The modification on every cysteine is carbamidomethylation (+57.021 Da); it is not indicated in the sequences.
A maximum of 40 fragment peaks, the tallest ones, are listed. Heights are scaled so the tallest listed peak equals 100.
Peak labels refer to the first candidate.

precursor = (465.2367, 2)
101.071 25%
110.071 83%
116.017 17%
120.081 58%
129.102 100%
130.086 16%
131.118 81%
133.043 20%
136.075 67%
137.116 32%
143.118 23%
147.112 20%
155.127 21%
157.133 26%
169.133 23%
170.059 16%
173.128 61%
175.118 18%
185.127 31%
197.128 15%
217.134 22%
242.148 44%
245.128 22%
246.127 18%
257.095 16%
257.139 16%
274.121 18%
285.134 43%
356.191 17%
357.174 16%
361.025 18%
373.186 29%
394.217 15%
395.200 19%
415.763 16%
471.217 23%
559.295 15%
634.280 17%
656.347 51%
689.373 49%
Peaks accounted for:
m/z 101.071: imm. Q
m/z 120.081: imm. F
m/z 133.043: imm. C(cam)
m/z 137.116: y1-H2O
m/z 155.127: y1
m/z 246.127: a2
m/z 274.121: b2
m/z 394.217: y3-H2O
m/z 395.200: y3-NH3
m/z 559.295: y4
m/z 656.347: y5
Proposed peptide: LCPFQEK[+8.0142], weak

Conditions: The sample was prepared from Homo sapiens. The study seeks nuclear proteins that bind specifically to nucleosomes carrying H2A lysine 119 monoubiquitination. Immobilised unmodified H2A or H2AK119ub1 mononucleosomes were incubated with SILAC light or heavy 293T nuclear extracts, and the pull-downs were combined and analysed in forward and label-swapped reverse experiments, each in duplicate. Sample details: strain: HEK293T; material: nuclear extract pull-down; extract: mononucleosome pull-down, in-gel digest; bait: H2AK119ub1 mononucleosome and unmodified H2A mononucleosome mixed. Digestion of the proteins employed trypsin. The measurements used Q Exactive as the mass spectrometer and HCD for fragmentation.